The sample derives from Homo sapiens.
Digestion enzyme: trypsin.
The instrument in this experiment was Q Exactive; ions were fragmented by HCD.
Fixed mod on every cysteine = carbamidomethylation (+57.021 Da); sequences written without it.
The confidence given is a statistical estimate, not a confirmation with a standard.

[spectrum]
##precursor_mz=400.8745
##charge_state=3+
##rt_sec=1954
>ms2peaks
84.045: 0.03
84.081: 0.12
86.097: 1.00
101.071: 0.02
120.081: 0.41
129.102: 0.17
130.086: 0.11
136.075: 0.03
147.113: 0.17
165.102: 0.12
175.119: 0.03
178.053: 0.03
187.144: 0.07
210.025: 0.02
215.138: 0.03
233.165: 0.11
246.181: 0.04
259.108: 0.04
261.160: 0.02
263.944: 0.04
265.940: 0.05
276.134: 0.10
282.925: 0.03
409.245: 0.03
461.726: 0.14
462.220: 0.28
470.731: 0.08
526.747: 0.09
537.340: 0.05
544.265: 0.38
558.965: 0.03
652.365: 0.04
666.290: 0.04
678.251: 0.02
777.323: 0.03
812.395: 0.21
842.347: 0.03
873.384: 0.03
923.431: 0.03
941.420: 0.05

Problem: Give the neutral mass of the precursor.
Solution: The value is 1199.602 Da, the product of (m/z − 1.00728) and 3.

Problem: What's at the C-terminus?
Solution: That is lysine (K).

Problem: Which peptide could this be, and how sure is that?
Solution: IFQCDKYVK [99%]

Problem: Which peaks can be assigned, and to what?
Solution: imm Q-NH3 (84.045), imm K-NH3 (84.081), imm L/I (86.097), imm Q (101.071), imm F (120.081), y1-H2O (129.102), y1-NH3 (130.086), imm Y (136.075), y1 (147.113), a2 (233.165), y2 (246.181), b2 (261.160), int FQ (276.134), y3 (409.245), y7-H2O^2 (461.726), y7-NH3^2 (462.220), y7^2 (470.731), y4 (537.340), y8^2 (544.265), y5 (652.365), y6 (812.395), y7-NH3 (923.431)

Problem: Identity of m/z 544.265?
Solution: m/z 544.265 represents y8^2, namely the last 8 residues (FQCDKYVK), charge 2+.

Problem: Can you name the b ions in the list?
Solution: b2.

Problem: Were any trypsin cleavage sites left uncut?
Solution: 1, on the C-terminal side of K6.

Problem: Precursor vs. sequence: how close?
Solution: Referenced to the computed m/z of 400.8742, the error is +0.7 ppm.